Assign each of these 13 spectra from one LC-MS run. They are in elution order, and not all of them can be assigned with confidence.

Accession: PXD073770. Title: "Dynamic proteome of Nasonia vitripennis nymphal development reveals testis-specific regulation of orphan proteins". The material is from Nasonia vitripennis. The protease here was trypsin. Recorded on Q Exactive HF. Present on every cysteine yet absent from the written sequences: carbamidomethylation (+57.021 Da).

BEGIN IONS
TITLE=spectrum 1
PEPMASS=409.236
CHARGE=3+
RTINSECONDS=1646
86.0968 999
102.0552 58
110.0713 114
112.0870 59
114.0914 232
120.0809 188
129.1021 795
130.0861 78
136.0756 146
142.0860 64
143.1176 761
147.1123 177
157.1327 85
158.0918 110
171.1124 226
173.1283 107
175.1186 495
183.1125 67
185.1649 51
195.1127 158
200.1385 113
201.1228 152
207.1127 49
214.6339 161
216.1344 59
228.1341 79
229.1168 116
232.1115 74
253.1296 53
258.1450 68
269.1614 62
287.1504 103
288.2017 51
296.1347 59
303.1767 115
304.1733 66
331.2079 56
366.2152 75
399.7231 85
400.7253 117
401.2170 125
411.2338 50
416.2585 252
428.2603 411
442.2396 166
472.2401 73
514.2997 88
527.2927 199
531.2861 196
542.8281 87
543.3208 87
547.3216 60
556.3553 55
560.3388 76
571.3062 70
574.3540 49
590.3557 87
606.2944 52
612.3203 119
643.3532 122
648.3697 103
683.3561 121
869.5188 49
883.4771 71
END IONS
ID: GLGISLAGHKDR isolated at M+2
Certainty: 99%
Monoisotopic mass: 1222.6782 Da
Fragment matches: 86.0968: imm(L/I) | 110.0713: imm(H) | 112.0870: imm(R-NH3) | 143.1176: a2 | 158.0918: y1-NH3 | 171.1124: b2 | 175.1186: y1 | 200.1385: a3 | 228.1341: b3 | 258.1450: int(GIS) | 401.2170: y3-NH3 | 442.2396: y8^2 | 527.2927: y10^2 | 612.3203: y5 | 683.3561: y6 | 883.4771: y8

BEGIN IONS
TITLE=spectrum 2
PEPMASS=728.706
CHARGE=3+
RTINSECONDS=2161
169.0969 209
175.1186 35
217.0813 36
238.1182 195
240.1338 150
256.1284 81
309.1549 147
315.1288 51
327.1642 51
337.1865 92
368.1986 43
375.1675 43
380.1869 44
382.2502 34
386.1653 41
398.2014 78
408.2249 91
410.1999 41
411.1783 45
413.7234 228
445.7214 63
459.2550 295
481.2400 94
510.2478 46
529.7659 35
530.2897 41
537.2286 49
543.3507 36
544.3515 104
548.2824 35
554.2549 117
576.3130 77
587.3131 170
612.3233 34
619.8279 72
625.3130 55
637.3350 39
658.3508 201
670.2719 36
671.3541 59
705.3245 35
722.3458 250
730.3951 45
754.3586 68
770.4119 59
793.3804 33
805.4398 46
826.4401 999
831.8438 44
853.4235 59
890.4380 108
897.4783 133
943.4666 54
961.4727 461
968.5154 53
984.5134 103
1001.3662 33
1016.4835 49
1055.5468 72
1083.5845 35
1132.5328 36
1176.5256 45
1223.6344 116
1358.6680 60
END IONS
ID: QGQ[+0.9840]APAPAPAAPASAAPAAGAPSGAK
Certainty: 75%
Not ruled out: Q[+0.9840]GQAPAPAPAAPASAAPAAGAPSGAK, probability 20%
These differ only in where the modification sits.
Taxon: Nasonia vitripennis
Fragment matches for the leading candidate: 169.0969: int(AP) | 238.1182: int(PAS-H2O) | 240.1338: int(APA) | 256.1284: int(PAS) | 315.1288: b3 | 327.1642: int(APAS) | 337.1865: int(APAP) | 386.1653: b4 | 398.2014: int(PASAA) | 408.2249: int(PAPAA) | 413.7234: y10^2 | 459.2550: y5 | 530.2897: y6 | 537.2286: b6-NH3 | 554.2549: b6 | 587.3131: y7 | 612.3233: y15^2 | 658.3508: y8 | 705.3245: b8-NH3 | 722.3458: b8 | 826.4401: y10 | 890.4380: b10 | 897.4783: y11 | 943.4666: b11-H2O | 961.4727: b11 | 968.5154: y12 | 1055.5468: y13 | 1223.6344: y15 | 1358.6680: b16

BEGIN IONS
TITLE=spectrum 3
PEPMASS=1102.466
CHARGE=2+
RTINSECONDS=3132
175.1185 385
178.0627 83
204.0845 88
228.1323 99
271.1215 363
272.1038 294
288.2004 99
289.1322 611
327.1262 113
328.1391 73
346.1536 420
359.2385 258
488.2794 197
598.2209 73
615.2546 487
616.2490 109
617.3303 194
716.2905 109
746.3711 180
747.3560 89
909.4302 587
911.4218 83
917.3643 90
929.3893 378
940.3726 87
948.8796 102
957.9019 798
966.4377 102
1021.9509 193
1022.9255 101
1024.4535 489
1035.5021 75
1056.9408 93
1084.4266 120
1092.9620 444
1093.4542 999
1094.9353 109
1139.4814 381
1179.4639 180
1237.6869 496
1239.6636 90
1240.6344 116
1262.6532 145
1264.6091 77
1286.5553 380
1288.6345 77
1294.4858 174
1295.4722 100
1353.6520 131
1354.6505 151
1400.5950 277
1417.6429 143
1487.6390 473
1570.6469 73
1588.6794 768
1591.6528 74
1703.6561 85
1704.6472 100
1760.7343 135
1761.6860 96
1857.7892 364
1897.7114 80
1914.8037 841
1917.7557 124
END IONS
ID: CKGPGDTSNFDDYEEEALR isolated at M+1
Certainty: 99%
Monoisotopic mass: 2201.9171 Da
Fragment matches: 175.1185: y1 | 271.1215: b2-H2O | 272.1038: b2-NH3 | 288.2004: y2 | 289.1322: b2 | 328.1391: b3-H2O | 346.1536: b3 | 359.2385: y3 | 488.2794: y4 | 598.2209: b6-NH3 | 615.2546: b6 | 617.3303: y5 | 716.2905: b7 | 746.3711: y6 | 909.4302: y7 | 917.3643: b9 | 929.3893: y16^2 | 948.8796: y17-H2O^2 | 957.9019: y17^2 | 1021.9509: y18^2 | 1024.4535: y8 | 1092.9620: parent-H2O^2 | 1093.4542: parent-NH3^2 | 1139.4814: y9 | 1179.4639: b11 | 1286.5553: y10 | 1294.4858: b12 | 1400.5950: y11 | 1487.6390: y12 | 1570.6469: y13-H2O | 1588.6794: y13 | 1760.7343: y15 | 1857.7892: y16 | 1897.7114: b17-H2O | 1914.8037: y17

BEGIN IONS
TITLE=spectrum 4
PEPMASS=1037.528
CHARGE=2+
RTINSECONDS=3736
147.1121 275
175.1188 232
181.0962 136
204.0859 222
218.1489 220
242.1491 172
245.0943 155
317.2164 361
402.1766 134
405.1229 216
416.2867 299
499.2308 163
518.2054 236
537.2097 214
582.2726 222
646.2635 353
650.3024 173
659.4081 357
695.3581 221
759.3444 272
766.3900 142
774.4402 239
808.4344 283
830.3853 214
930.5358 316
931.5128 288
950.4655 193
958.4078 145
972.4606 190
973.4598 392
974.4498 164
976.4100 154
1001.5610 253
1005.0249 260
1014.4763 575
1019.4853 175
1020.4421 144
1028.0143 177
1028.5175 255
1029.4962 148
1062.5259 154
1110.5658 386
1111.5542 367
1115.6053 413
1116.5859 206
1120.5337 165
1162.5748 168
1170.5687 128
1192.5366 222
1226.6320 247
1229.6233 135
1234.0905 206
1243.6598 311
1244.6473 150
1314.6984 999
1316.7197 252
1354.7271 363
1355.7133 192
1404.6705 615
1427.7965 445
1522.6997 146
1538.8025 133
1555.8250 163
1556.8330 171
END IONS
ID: M[+15.9949]PCLQIAQNAGVDGSVVVAK isolated at M+1
Certainty: 95%
Monoisotopic mass: 2072.0394 Da
Taxon: Nasonia vitripennis
Fragment matches: 147.1121: y1 | 181.0962: b2-CH4SO | 218.1489: y2 | 242.1491: int(LQ) | 245.0943: b2 | 317.2164: y3 | 402.1766: int(CLQ) | 405.1229: b3 | 416.2867: y4 | 499.2308: int(PCLQ) | 518.2054: b4 | 646.2635: b5 | 659.4081: y7 | 759.3444: b6 | 766.3900: b7-CH4SO | 774.4402: y8 | 830.3853: b7 | 930.5358: y10 | 1001.5610: y11 | 1005.0249: parent-CH4SO^2 | 1028.0143: parent-H2O^2 | 1028.5175: parent-NH3^2 | 1115.6053: y12 | 1226.6320: y13-NH3 | 1243.6598: y13 | 1314.6984: y14 | 1427.7965: y15 | 1538.8025: y16-NH3 | 1555.8250: y16 | 1556.8330: y16 isotope

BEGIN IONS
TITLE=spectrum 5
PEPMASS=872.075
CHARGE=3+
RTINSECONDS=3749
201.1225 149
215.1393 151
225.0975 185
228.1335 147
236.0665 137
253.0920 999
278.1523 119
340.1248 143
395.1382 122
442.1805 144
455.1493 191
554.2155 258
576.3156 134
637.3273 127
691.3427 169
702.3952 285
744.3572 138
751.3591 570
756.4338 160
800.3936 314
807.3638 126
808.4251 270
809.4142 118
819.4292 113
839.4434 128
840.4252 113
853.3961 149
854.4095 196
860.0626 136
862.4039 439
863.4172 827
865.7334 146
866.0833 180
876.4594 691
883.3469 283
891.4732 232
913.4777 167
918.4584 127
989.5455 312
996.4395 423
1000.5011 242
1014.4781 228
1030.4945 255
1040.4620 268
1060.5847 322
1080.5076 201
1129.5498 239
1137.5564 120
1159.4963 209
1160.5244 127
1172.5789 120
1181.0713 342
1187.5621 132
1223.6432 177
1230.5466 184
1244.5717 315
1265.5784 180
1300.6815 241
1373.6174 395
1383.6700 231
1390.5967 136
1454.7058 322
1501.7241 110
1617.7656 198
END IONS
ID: DHSDVSNQLYACYAIGKDVQAMK isolated at M+1
Certainty: 99%
Monoisotopic mass: 2612.1999 Da
Taxon: Nasonia vitripennis
Fragment matches: 225.0975: a2 | 228.1335: int(VQ) | 253.0920: b2 | 278.1523: y2 | 340.1248: b3 | 395.1382: int(YAC) | 442.1805: b8^2 | 455.1493: b4 | 554.2155: b5 | 576.3156: y5 | 691.3427: y6 | 800.3936: y14-H2O^2 | 819.4292: y7 | 865.7334: parent-H2O^3 | 876.4594: y8 | 883.3469: b8 | 989.5455: y9 | 996.4395: b9 | 1030.4945: y18^2 | 1060.5847: y10 | 1137.5564: y20^2 | 1159.4963: b10 | 1181.0713: y21^2 | 1223.6432: y11 | 1230.5466: b11 | 1383.6700: y12 | 1454.7058: y13 | 1617.7656: y14

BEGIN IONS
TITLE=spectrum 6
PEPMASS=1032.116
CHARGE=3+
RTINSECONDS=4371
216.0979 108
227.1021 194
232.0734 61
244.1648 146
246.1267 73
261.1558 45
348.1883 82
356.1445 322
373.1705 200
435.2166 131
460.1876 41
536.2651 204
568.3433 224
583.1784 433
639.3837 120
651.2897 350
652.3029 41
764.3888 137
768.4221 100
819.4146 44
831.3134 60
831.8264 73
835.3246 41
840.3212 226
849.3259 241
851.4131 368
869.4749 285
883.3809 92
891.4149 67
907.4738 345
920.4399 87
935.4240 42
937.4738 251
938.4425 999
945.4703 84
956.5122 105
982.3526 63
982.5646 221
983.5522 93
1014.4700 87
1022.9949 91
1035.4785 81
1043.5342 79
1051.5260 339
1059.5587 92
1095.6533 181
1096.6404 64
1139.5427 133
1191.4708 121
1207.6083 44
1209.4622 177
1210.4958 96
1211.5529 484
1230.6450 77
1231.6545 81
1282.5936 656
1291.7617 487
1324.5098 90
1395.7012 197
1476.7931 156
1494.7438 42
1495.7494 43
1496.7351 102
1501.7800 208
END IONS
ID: EGICGSCAM[+15.9949]NIDGTNTLACISSIDTSSNK isolated at M+2
Certainty: 95%
Monoisotopic mass: 3091.3203 Da
Fragment matches: 216.0979: int(TN) | 232.0734: int(CA) | 261.1558: y2 | 348.1883: y3 | 435.2166: y4 | 460.1876: b4 | 536.2651: y5 | 651.2897: y6 | 764.3888: y7 | 851.4131: y8 | 920.4399: y9-H2O | 938.4425: y9 | 982.3526: b9 | 1051.5260: y10 | 1191.4708: b11-H2O | 1209.4622: b11 | 1211.5529: y11 | 1282.5936: y12 | 1324.5098: b12 | 1395.7012: y13 | 1496.7351: y14

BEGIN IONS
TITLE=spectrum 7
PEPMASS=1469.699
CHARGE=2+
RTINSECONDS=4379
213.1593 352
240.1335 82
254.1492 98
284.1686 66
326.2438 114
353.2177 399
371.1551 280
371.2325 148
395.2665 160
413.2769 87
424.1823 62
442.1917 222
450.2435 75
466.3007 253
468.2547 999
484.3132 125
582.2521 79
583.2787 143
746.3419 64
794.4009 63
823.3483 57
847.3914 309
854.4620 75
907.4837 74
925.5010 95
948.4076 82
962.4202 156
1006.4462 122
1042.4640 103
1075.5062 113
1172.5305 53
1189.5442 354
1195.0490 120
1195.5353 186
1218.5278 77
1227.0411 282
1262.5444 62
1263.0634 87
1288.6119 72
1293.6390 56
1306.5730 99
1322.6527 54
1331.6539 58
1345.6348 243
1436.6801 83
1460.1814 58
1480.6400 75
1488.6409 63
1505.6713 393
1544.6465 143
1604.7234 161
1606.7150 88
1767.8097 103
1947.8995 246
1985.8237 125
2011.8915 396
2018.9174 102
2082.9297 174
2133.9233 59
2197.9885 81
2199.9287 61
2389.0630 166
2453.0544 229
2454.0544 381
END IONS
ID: VIISAPSADAPM[+15.9949]YVCGVNLDTYDPSHK isolated at M+2
Certainty: 95%
Monoisotopic mass: 2935.3732 Da
Taxon: Nasonia vitripennis
Fragment matches: 213.1593: b2 | 284.1686: y2 | 326.2438: b3 | 371.1551: int(PSAD) | 395.2665: b4-H2O | 413.2769: b4 | 442.1917: int(PSADA) | 450.2435: y4-H2O | 466.3007: b5-H2O | 468.2547: y4 | 484.3132: b5 | 583.2787: y5 | 746.3419: y6 | 847.3914: y7 | 854.4620: b9 | 907.4837: b10-H2O | 925.5010: b10 | 962.4202: y8 | 1006.4462: y17^2 | 1075.5062: y9 | 1172.5305: y10-NH3 | 1189.5442: y10 | 1218.5278: y22-NH3^2 | 1227.0411: y22^2 | 1262.5444: y23^2 | 1288.6119: y11 | 1345.6348: y12 | 1460.1814: parent-NH3^2 | 1488.6409: y13-NH3 | 1505.6713: y13 | 1604.7234: y14 | 1767.8097: y15 | 1947.8995: y17-CH4SO | 2011.8915: y17 | 2018.9174: y18-CH4SO | 2082.9297: y18 | 2389.0630: y22-CH4SO | 2453.0544: y22 | 2454.0544: y22 isotope

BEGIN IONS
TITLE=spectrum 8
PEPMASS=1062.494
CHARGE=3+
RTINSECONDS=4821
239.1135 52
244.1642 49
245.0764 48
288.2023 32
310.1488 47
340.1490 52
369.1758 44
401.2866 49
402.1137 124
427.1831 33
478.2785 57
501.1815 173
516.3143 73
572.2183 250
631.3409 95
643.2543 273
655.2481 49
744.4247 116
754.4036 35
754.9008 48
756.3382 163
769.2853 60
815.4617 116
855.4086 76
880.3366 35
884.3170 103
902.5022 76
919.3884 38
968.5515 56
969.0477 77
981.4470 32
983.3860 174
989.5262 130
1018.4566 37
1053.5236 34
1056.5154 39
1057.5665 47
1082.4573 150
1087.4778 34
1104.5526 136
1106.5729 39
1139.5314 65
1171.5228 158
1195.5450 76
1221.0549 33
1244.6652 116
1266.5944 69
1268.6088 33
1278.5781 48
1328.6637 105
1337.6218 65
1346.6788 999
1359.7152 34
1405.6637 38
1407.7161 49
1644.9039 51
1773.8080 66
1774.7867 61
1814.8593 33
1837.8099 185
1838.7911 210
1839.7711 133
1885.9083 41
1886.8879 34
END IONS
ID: GFIGPGVDVPAPDMGTGEREM[+15.9949]SWIADTYAK isolated at M+2
Certainty: 45%
Not ruled out: GFIGPGVDVPAPDMGTGEREMSW[+15.9949]IADTYAK isolated at M+2, probability 10%; GFIGPGVDVPAPDM[+15.9949]GTGEREMSWIADTYAK isolated at M+2, probability 5%
These differ only in where the modification sits.
Fragment matches for the leading candidate: 981.4470: y17^2 | 1087.4778: y19^2 | 1139.5314: y21-CH4SO^2 | 1171.5228: y21^2 | 1221.0549: y22^2 | 1266.5944: y11-CH4SO | 1278.5781: y23^2 | 1773.8080: y15

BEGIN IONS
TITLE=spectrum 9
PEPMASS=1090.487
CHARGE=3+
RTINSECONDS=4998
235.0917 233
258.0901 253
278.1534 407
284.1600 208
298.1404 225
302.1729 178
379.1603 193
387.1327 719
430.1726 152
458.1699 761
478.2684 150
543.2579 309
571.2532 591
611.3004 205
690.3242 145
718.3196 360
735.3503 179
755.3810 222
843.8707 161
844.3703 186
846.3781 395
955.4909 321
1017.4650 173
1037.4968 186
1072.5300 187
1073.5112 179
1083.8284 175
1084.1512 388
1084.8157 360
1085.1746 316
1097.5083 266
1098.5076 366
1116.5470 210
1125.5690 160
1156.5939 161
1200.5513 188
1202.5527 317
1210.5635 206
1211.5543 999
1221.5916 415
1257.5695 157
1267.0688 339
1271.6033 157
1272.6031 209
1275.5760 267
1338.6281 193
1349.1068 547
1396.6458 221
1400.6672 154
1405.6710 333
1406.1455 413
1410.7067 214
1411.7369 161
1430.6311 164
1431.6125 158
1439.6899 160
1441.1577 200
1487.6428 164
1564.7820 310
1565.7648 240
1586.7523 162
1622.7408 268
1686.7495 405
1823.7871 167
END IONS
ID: CPEALFQPSFLGM[+15.9949]EACGIHETTYNSIMK plus a sodium ion in place of a proton (+21.982 Da), site not determined
Certainty: 40%
Fragment matches: 258.0901: b2 | 278.1534: y2 | 298.1404: int(PEA) | 379.1603: int(TYN) | 387.1327: b3 | 430.1726: a4 | 458.1699: b4 | 478.2684: y4 | 543.2579: a5 | 571.2532: b5 | 690.3242: a6 | 718.3196: b6 | 755.3810: y6 | 846.3781: b7 | 1084.8157: parent-NH3^3 | 1272.6031: b11-H2O | 1487.6428: b26-H2O^2

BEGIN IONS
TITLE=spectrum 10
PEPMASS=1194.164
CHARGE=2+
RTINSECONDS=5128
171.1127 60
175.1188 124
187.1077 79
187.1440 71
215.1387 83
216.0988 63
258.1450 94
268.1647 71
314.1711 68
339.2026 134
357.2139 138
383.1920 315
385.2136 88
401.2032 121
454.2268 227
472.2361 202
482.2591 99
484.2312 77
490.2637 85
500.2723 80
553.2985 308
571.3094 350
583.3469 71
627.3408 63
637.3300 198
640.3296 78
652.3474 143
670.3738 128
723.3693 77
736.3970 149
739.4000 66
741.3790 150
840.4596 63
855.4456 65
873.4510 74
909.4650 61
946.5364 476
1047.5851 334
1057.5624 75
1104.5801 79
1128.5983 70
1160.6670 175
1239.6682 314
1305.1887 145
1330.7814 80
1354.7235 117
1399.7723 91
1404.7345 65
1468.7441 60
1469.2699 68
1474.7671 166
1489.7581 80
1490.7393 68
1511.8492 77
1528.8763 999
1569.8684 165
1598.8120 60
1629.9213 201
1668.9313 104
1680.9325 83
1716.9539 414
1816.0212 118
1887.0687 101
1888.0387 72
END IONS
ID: VDVSVAVSTPTGLITPIVFNASAK isolated at M+1
Certainty: 99%
Monoisotopic mass: 2385.3155 Da
Taxon: Nasonia vitripennis
Fragment matches: 171.1127: int(VA) | 187.1077: a2 | 187.1440: int(IT-CO) | 215.1387: int(IT) | 258.1450: int(SVA) | 314.1711: b3 | 357.2139: int(VSVA) | 383.1920: b4-H2O | 401.2032: b4 | 482.2591: b5-H2O | 490.2637: y5 | 500.2723: b5 | 553.2985: b6-H2O | 571.3094: b6 | 583.3469: int(PTGLIT) | 637.3300: y6 | 670.3738: b7 | 736.3970: y7 | 739.4000: b8-H2O | 946.5364: y9 | 1047.5851: y10 | 1160.6670: y11 | 1330.7814: y13 | 1511.8492: y15-NH3 | 1528.8763: y15 | 1629.9213: y16 | 1716.9539: y17 | 1816.0212: y18 | 1887.0687: y19

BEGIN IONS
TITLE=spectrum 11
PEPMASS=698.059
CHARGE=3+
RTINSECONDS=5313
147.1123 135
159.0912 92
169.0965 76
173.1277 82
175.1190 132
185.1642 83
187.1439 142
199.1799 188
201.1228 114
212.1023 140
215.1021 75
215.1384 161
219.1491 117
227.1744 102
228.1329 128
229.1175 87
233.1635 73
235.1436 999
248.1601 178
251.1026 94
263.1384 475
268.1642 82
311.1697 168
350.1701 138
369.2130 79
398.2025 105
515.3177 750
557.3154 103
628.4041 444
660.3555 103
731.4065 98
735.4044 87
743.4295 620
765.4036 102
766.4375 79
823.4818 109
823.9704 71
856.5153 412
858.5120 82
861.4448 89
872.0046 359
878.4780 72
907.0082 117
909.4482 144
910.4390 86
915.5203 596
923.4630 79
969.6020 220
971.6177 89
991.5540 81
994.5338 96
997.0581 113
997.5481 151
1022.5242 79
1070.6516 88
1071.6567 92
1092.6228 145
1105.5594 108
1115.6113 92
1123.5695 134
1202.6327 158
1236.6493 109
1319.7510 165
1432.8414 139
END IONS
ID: unknown

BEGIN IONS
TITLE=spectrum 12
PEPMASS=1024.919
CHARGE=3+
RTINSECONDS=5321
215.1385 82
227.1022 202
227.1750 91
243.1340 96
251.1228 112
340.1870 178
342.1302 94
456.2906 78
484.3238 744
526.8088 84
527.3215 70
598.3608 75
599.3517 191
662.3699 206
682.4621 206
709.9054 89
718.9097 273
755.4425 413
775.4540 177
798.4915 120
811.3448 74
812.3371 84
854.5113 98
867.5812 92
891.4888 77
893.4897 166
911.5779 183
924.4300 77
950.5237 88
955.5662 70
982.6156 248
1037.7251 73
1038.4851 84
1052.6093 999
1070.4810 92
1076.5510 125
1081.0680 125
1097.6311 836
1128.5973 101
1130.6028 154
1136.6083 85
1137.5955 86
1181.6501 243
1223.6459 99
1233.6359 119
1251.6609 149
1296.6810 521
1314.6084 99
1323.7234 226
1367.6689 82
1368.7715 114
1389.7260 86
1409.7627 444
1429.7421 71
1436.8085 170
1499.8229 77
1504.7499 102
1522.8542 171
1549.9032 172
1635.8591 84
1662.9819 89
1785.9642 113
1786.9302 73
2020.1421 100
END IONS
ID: RVSLAASLLADPELLILDEPTVGVDPVLR isolated at M+1
Certainty: 99%
Monoisotopic mass: 3070.7278 Da
Fragment matches: 215.1385: int(EL-CO) | 227.1022: int(PE) | 227.1750: int(LL) | 243.1340: int(EL) | 340.1870: int(PEL) | 342.1302: int(DPE) | 456.2906: b4 | 484.3238: y4 | 526.8088: y10^2 | 527.3215: b5 | 598.3608: b6 | 599.3517: y5 | 662.3699: b13^2 | 709.9054: b14-H2O^2 | 718.9097: b14^2 | 755.4425: y7 | 775.4540: b15^2 | 798.4915: b8 | 854.5113: y8 | 911.5779: b9 | 955.5662: y9 | 982.6156: b10 | 1052.6093: y10 | 1097.6311: b11 | 1181.6501: y11 | 1296.6810: y12 | 1323.7234: b13 | 1409.7627: y13 | 1436.8085: b14 | 1522.8542: y14 | 1549.9032: b15 | 1662.9819: b16 | 2020.1421: b19

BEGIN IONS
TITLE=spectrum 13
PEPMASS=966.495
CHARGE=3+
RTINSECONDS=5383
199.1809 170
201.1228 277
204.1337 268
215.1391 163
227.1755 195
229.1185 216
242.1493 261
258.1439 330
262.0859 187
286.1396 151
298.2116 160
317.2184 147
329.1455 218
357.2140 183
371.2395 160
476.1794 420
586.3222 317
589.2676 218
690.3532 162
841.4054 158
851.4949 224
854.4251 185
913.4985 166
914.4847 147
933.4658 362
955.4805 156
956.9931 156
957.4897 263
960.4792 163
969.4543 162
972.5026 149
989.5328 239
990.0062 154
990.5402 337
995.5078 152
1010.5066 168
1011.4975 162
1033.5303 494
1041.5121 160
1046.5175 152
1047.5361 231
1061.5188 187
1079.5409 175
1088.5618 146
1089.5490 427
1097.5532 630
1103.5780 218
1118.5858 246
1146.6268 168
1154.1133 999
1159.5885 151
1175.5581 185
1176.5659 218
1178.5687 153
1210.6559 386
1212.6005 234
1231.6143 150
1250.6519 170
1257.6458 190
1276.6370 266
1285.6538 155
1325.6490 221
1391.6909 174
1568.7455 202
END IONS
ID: VDNM[+15.9949]IIQSIALLDQLDKDVNTFSMR isolated at M+2
Certainty: 99%
Monoisotopic mass: 2894.4518 Da
Taxon: Nasonia vitripennis
Fragment matches: 298.2116: int(IAL) | 329.1455: b3 | 357.2140: int(LDK) | 476.1794: b4 | 589.2676: b5 | 841.4054: y14^2 | 854.4251: y7 | 933.4658: y16^2 | 969.4543: y8 | 990.0062: y17^2 | 1033.5303: y18^2 | 1079.5409: y9-H2O | 1088.5618: y19-H2O^2 | 1097.5532: y9 | 1154.1133: y20^2 | 1210.6559: y21^2 | 1325.6490: y11 | 1568.7455: y13